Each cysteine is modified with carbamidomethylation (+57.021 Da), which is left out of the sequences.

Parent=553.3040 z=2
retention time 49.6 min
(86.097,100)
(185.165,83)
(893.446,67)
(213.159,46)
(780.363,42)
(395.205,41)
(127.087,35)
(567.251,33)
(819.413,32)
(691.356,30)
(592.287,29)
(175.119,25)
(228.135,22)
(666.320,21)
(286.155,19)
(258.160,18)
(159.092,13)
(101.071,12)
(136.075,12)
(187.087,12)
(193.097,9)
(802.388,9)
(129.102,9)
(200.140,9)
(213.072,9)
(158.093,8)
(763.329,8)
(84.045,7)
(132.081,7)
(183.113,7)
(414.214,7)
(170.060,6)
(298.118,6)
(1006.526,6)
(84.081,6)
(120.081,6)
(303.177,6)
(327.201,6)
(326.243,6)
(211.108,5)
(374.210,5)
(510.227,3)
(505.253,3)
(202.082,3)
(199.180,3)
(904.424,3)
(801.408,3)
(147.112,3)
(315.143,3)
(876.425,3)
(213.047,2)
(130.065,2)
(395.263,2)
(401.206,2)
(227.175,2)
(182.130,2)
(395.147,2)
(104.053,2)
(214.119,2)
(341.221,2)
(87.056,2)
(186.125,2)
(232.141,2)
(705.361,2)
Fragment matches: y1 = 175.119 | y3 = 395.205 | y4 = 510.227 | y5 = 567.251 | y6 = 666.320 | y7 = 780.363 | y8 = 893.446 | y9 = 1006.526 | b2 = 213.159 | b3 = 326.243 | y1-NH3 = 158.093 | y7-NH3 = 763.329 | y8-NH3 = 876.425 | a2 = 185.165 | internal NV-CO = 186.125 | internal IL-CO = 199.180 | internal LN-CO = 200.140 | internal NV = 214.119 | internal IL = 227.175 | internal LN = 228.135 | internal LNV = 327.201 | internal ILN = 341.221 | imm. L/I = 86.097 | imm. N = 87.056 | imm. Y = 136.075
Call: VILNVGN[Deamidated]GYR - confident, 99%
Modified residues: deamidation on N7; Chemical formula: C49H80N14O15; Calculated mass: 1104.5928 Da; Bond coverage: 8 of 9; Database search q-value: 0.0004; From protein: C1q domain-containing protein (DPMN_013942, A0A9D4S304); Protein positions: 123-132

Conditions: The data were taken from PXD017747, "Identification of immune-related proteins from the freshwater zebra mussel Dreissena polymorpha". Material from Dreissena polymorpha was analysed. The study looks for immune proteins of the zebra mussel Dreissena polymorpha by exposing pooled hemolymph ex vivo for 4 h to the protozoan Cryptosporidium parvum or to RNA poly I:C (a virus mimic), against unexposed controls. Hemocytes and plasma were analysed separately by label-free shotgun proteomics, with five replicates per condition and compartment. The digesting enzyme was trypsin. MS instrument: Q Exactive HF.